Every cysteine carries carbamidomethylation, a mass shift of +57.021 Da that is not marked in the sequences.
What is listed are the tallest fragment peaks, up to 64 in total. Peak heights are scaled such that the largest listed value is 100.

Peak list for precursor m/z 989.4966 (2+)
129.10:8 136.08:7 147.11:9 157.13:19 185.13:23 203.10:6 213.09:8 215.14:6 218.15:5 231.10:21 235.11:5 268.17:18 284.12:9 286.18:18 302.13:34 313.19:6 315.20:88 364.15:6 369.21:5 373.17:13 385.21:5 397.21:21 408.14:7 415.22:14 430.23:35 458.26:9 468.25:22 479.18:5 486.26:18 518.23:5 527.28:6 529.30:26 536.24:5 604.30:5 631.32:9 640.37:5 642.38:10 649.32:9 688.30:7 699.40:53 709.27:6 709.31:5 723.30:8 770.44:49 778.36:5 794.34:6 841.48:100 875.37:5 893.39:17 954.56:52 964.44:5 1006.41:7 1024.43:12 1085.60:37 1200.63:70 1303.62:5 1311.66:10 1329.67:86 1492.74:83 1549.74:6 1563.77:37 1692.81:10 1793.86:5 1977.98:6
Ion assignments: 147.11: y_1 | 218.15: y_2 | 315.20: y_3 | 430.23: y_4 | 529.30: y_5 | 642.38: y_6 | 699.40: y_7 | 770.44: y_8 | 841.48: y_9 | 954.56: y_10 | 1085.60: y_11 | 1200.63: y_12 | 1329.67: y_13 | 1492.74: y_14 | 1563.77: y_15 | 1692.81: y_16 | 1793.86: y_17 | 185.13: b_2 | 286.18: b_3 | 415.22: b_4 | 486.26: b_5 | 649.32: b_6 | 778.36: b_7 | 893.39: b_8 | 1024.43: b_9 | 129.10: y_1-H2O | 1311.66: y_13-H2O | 268.17: b_3-H2O | 397.21: b_4-H2O | 468.25: b_5-H2O | 875.37: b_8-H2O | 1006.41: b_9-H2O | 157.13: a_2 | 458.26: a_5 | 1977.98: prec | 203.10: TE-CO internal | 213.09: DP internal | 215.14: LT internal | 231.10: TE internal | 235.11: AY internal | 284.12: DPA internal | 302.13: TEA internal | 313.19: IAAG internal | 364.15: EAY internal | 385.21: GIVD internal | 408.14: YED internal | 479.18: AYED internal | 136.08: imm Y
Matches:
#1 ALTEAYEDMIAAGIVDPAK | high, 99%
Formula: C87H140N20O30S; Error: +1.1 ppm; Matched intensity: 92%; Cleavages seen: 17 of 18; Cleavage: one end was not made by the enzyme; Residues whose order the peaks leave open: A1-L2

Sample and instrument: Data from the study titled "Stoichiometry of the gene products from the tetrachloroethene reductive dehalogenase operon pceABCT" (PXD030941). Digestion of the proteins employed trypsin. Measurements were performed with Orbitrap Exploris 480 as the instrument.